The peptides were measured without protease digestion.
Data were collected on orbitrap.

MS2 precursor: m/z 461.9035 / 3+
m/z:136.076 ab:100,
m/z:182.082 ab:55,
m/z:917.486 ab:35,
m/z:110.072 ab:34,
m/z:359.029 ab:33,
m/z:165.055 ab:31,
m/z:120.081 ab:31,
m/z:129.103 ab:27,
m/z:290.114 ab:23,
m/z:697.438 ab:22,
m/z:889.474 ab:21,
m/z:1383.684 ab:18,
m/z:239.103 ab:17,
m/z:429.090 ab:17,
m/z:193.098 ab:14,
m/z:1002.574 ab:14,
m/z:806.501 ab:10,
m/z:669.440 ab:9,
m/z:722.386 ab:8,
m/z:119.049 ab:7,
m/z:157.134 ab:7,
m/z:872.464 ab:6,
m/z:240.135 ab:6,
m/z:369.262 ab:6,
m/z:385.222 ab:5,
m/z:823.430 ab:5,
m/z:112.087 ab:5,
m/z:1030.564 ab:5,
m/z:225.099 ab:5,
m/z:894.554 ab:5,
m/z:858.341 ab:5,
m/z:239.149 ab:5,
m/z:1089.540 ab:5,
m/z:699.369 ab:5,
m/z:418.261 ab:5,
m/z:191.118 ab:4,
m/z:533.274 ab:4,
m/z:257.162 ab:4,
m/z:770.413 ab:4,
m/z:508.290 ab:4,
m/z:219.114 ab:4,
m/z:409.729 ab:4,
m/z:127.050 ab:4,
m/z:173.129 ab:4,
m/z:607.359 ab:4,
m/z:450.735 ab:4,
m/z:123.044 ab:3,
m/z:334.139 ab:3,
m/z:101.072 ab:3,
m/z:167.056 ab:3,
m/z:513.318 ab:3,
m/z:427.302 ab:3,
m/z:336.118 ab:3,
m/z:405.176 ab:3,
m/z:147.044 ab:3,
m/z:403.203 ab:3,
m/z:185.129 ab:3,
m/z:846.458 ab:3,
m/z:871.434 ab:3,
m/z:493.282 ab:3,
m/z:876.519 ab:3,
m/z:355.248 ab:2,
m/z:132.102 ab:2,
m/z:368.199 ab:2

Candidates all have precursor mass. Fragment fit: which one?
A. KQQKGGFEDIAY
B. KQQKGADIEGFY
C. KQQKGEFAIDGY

(C)
Matches (b and y ions) = 4 for A, 4 for B and 8 for C.

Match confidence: very high
Peak labels:
101.072: Imm-Q
120.081: b2-H2O²⁺
136.076: Imm-Y
157.134: int(AI-CO)
182.082: y1
185.129: int(AI)
191.118: int(FA-CO)
219.114: int(FA)
239.103: y2
239.149: b2-H2O
240.135: b2-NH3
257.162: b2
334.139: int(GEF)
336.118: y3-H2O
368.199: b3-NH3
385.222: b3
405.176: int(GEFA)
450.735: b8-NH3²⁺
513.318: b4
846.458: b7
917.486: b8
1002.574: a9
1030.564: b9